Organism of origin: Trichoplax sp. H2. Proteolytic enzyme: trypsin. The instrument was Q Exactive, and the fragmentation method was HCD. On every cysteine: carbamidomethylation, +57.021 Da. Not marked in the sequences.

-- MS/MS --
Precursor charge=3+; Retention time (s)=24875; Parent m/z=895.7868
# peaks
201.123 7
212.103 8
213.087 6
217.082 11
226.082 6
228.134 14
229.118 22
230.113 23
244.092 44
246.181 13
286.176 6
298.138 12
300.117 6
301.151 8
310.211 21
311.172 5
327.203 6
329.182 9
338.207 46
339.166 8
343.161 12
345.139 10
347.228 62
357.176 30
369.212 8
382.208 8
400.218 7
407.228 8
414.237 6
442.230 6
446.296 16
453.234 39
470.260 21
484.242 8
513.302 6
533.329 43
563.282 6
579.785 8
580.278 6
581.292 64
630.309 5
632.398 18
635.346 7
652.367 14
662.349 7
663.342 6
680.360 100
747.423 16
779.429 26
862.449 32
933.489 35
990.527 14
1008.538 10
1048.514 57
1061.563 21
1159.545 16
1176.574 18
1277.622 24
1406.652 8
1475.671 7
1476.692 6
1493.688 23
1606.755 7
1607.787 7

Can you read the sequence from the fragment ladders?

The neutral mass is 2684.339 Da for the 3+ precursor at m/z 895.7868.

Starting from water plus a proton (19.018), the y series reads from the C-terminus:
y2 246.181: +227.163 = a gap that may be K + V (this step gives no order)
y3 347.228: +101.047 = T
y4 446.296: +99.068 = V
y5 533.329: +87.033 = S
y6 632.398: +99.069 = V
y7 747.423: +115.025 = D
y8 862.449: +115.026 = D
y9 933.489: +71.040 = A
y10 1048.514: +115.025 = D
y11 1176.574: +128.060 = Q
y12 1277.622: +101.048 = T
y13 1406.652: +129.030 = E
y14 1493.688: +87.036 = S
Remaining mass between the last y ion and MH+: 1191.66 = a gap (residues unknown)

b series, read from the N-terminus, beginning at a proton (1.007):
b ion 338.207: +337.200 = a gap (residues unknown)
b ion 453.234: +115.027 = D
b ion 581.292: +128.058 = Q
b ion 680.360: +99.068 = V
b ion 779.429: +99.069 = V
b ion 1008.538: +229.109 = a gap that may be Q + T (this step gives no order)

b 1008.538 plus y 1493.688 differs from the neutral mass plus two protons by 184.13 = a gap that may be A + L/I (this step gives no order)

Reading, N- to C-terminus: (337.200 Da)DQVV(229.109 Da)(184.13 Da)SETQDADDVSVT(227.163 Da) (unresolved stretches are given as masses).

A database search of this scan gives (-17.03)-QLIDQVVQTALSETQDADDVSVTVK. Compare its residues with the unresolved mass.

- (-17.03)-QLI: calculated 337.200, observed 337.200
- QT: calculated 229.106, observed 229.109
- AL: calculated 184.121, observed 184.13
- VK: calculated 227.163, observed 227.163
Whole peptide: calculated 2684.339 Da, measured 2684.339.

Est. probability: 99%
Peak identities:
b6: 680.360
b5: 581.292
y3: 347.228
y10: 1048.514
b3: 338.207
int(DQ): 244.092
y5: 533.329
b4: 453.234
y9: 933.489
y8: 862.449
int(IDQ): 357.176
b7: 779.429
y12: 1277.622
y14: 1493.688
int(QT): 230.113
int(ID): 229.118
b10-H2O: 1061.563
int(LIDQ): 470.260
a3: 310.211
y6: 632.398
y11: 1176.574
y11-NH3: 1159.545
y7: 747.423
y4: 446.296
a6: 652.367
int(QV): 228.134
b9-H2O: 990.527
y2: 246.181
int(DQV): 343.161
int(SE): 217.082
b9: 1008.538
int(TQD): 345.139
int(VQT): 329.182
y13: 1406.652
int(QT-H2O): 212.103
y11-H2O++: 579.785
int(QTA): 301.151
int(VQTA): 400.218
int(LS): 201.123
b6-H2O: 662.349
y14-H2O: 1475.671
b5-H2O: 563.282
int(QVV): 327.203
int(QTAL): 414.237
y11-NH3++: 580.278
int(TAL): 286.176
int(DQVV): 442.230
int(VQT-H2O): 311.172
y12-H2O++: 630.309